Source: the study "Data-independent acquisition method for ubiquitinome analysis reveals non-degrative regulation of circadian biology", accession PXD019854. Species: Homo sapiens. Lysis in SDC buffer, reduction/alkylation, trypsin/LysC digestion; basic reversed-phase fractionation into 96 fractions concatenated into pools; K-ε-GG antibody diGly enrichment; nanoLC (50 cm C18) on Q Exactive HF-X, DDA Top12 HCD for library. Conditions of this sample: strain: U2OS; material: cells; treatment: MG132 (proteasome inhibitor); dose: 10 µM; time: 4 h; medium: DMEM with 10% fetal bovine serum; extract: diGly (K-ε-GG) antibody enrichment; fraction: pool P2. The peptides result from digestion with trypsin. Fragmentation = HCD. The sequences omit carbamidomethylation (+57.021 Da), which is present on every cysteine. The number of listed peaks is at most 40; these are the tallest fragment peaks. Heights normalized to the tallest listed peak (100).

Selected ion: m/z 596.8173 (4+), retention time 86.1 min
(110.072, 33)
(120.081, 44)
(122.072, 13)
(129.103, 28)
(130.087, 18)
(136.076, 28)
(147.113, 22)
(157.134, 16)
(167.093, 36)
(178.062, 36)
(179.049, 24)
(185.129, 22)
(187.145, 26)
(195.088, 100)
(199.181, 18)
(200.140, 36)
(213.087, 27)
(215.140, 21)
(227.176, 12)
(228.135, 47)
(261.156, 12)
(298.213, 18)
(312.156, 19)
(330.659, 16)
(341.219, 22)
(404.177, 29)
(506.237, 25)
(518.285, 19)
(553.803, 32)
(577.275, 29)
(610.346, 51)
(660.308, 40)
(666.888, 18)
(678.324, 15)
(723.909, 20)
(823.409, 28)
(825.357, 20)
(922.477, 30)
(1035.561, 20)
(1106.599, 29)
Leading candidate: GHPDVATM[Oxidation]LNILALVYRDQNK
Reliability: confident, 99%
Modified residues: oxidation on M8
Intensity explained: 85%
Protein: Kinesin light chain 4 (KLC4, Q9NSK0)
Protein's organism: Homo sapiens
Precursor neutral mass: 2383.240 Da
Fragment matches: imm. H 110.072 | y1-H2O 129.103 | y1-NH3 130.087 | imm. Y 136.076 | y1 147.113 | internal LA-CO 157.134 | a2 167.093 | internal LA 185.129 | b2 195.088 | internal IL-CO 199.181 | internal LN-CO 200.140 | internal PD 213.087 | internal IL 227.176 | internal LN 228.135 | y2 261.156 | internal ILA 298.213 | internal PDV 312.156 | b7-H2O^2 330.659 | internal LNI 341.219 | b8-H2O^2 404.177 | b5 506.237 | y8^2 518.285 | y9^2 553.803 | b6 577.275 | y10^2 610.346 | b7-H2O 660.308 | y11^2 666.888 | b7 678.324 | y12^2 723.909 | y6 823.409 | b8 825.357 | y7 922.477 | y8 1035.561 | y9 1106.599